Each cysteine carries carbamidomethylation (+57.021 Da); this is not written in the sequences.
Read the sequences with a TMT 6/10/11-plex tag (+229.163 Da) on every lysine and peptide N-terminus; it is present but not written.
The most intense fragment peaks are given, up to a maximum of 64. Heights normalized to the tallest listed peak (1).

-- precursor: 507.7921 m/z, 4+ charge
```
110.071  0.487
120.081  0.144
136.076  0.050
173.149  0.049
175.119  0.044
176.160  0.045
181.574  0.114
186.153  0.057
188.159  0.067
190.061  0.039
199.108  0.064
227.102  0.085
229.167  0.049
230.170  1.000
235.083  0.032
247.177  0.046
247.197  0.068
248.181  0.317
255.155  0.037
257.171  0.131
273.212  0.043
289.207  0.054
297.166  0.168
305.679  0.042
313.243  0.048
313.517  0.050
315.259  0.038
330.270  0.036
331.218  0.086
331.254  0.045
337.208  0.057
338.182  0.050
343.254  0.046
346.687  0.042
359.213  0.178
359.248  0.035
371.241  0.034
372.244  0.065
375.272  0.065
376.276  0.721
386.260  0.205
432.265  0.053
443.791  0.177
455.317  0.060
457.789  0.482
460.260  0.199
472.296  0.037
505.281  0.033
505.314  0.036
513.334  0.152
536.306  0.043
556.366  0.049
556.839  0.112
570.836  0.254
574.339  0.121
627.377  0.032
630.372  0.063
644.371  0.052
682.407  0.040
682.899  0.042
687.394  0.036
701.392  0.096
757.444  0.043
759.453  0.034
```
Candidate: ETPKPEFNNHK
Conf.: 99%
Modifications: only the fixed ones
Elemental formula: C83[13C]12H149N20[15N]3O25
Error: -0.8 ppm
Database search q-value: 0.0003
Source protein: Ryanodine receptor 2 (Ryr2, E9Q401)
Residues: 1364-1374
Species: Mus musculus
Order not fixed by the main ion series: P3-K4, P5-E6
Peak assignments:
```
110.071  0.487 "H immonium"
120.081  0.144 "F immonium"
136.076  0.050 "n/a"
173.149  0.049 "n/a"
175.119  0.044 "n/a"
176.160  0.045 "n/a"
181.574  0.114 "n/a"
186.153  0.057 "n/a"
188.159  0.067 "n/a"
190.061  0.039 "n/a"
199.108  0.064 "int TP"
227.102  0.085 "int PE"
229.167  0.049 "n/a"
230.170  1.000 "intact tag"
235.083  0.032 "n/a"
247.177  0.046 "n/a"
247.197  0.068 "n/a"
248.181  0.317 "n/a"
255.155  0.037 "n/a"
257.171  0.131 "y2^2"
273.212  0.043 "n/a"
289.207  0.054 "n/a"
297.166  0.168 "n/a"
305.679  0.042 "y3-17^2"
313.243  0.048 "n/a"
313.517  0.050 "n/a"
315.259  0.038 "n/a"
330.270  0.036 "n/a"
331.218  0.086 "a1"
331.254  0.045 "n/a"
337.208  0.057 "n/a"
338.182  0.050 "n/a"
343.254  0.046 "n/a"
346.687  0.042 "n/a"
359.213  0.178 "b1"
359.248  0.035 "y1-17"
371.241  0.034 "n/a"
372.244  0.065 "n/a"
375.272  0.065 "n/a"
376.276  0.721 "y1"
386.260  0.205 "n/a"
432.265  0.053 "a2"
443.791  0.177 "n/a"
455.317  0.060 "int PK"
457.789  0.482 "b4^2"
460.260  0.199 "b2"
472.296  0.037 "n/a"
505.281  0.033 "n/a"
505.314  0.036 "n/a"
513.334  0.152 "y2"
536.306  0.043 "n/a"
556.366  0.049 "int TPK"
556.839  0.112 "n/a"
570.836  0.254 "b6^2"
574.339  0.121 "n/a"
627.377  0.032 "y3"
630.372  0.063 "n/a"
644.371  0.052 "b7^2"
682.407  0.040 "n/a"
682.899  0.042 "n/a"
687.394  0.036 "n/a"
701.392  0.096 "b8^2"
757.444  0.043 "n/a"
759.453  0.034 "n/a"
```

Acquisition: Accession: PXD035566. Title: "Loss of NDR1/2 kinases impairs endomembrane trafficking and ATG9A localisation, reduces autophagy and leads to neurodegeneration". Derived from Mus musculus. Experimental condition: strain: C57BL/6J background; material: hippocampus; time: postnatal day 20; extract: total proteome (phospho-enrichment flow-through), high-pH reversed-phase fraction; tmt mix: 5 control and 5 Ndr1/2 double knockout hippocampi; fraction: high-pH fraction 4. Digestion enzyme: trypsin. MS instrument: Orbitrap Eclipse | fragmentation: HCD.